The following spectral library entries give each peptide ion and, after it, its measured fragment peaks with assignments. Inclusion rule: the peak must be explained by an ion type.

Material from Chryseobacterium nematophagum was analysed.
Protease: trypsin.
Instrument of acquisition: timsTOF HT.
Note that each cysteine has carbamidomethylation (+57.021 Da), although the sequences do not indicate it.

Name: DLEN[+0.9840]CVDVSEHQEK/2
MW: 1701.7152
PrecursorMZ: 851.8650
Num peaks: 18
358.1595 3 b3
387.1861 2 y3-NH3
473.1790 2 b4
541.2630 3 y4
615.7699 5 y10^2+
633.2255 2 b5
728.7953 2 y12-H2O^2+
729.3037 4 y12-NH3^2+
732.2849 3 b6
757.3470 9 y6
842.8654 2 prec-H2O^2+
946.3732 2 b8
971.4512 2 y8
1070.5096 3 y9
1230.5563 8 y10
1345.5549 3 y11
1474.6145 18 y12
1702.7245 100 prec
Reliability: high, 99%